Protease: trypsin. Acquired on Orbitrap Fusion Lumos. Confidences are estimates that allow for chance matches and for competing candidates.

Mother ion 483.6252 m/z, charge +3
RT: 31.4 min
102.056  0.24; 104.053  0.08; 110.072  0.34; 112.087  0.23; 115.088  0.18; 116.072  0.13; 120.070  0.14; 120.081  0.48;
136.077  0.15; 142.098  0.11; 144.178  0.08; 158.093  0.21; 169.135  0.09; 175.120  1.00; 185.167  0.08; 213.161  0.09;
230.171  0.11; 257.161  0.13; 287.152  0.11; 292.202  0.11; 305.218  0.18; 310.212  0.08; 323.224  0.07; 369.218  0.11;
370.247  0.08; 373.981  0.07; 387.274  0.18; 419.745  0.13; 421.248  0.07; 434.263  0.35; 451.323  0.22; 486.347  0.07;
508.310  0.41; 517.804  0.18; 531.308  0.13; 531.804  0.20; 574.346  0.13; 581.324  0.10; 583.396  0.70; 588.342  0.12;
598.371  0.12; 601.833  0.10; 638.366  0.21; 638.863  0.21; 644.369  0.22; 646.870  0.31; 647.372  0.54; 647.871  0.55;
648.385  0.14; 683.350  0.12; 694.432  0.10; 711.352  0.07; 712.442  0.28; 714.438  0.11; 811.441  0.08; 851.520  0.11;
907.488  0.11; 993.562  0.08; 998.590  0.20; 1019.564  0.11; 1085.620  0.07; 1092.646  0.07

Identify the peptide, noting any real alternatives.
(+304.21)-EFREPVLVR, 99%

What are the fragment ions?
102.06 = imm E, 112.09 = imm R-NH3, 120.08 = imm F, 158.09 = y1-NH3, 175.12 = y1, 185.17 = internal-VL-CO, 213.16 = internal-VL, 257.16 = y2-NH3, 292.20 = y5++, 305.22 = tag ion, 310.21 = internal-PVL, 369.22 = b3++, 370.25 = y3-NH3, 387.27 = y3, 434.26 = b1, 486.35 = y4, 508.31 = y8++, 531.80 = b6++, 581.32 = b2, 583.40 = y5, 588.34 = b7++, 694.43 = y6-H2O, 712.44 = y6, 851.52 = y7-NH3, 998.59 = y8-NH3

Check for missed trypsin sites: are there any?
Missed sites: 1, after R3.